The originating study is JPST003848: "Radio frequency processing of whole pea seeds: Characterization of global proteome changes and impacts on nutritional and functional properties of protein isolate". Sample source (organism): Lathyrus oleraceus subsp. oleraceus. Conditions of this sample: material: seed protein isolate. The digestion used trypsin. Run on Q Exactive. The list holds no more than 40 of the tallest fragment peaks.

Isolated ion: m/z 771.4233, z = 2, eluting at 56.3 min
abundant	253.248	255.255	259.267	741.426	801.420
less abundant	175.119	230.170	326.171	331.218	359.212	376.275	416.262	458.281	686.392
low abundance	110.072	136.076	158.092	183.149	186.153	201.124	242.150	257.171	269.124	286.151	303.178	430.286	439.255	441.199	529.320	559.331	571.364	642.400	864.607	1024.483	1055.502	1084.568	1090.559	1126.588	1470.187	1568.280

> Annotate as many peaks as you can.
y1 +R 175.119
y2 +Q 303.178
y3 +I 416.262
y6 +PID 741.426
y9 +LDD 1084.568
b1 +(+229.16)-E 359.212
b2 +V 458.281
b3 +L 571.364
b4 +D 686.392
b5 +D 801.420
b8 +PID 1126.588
y1-17 158.092
y2-17 286.151
a1 331.218
a2 430.286
internal IQ 242.150
internal DPI 326.171
internal PIDI 439.255
internal LDDP 441.199
cleaved tag 230.170

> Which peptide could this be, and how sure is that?
(+229.16)-EVLDDPIDIQR
Confidence: 0.99

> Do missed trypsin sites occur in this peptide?
None.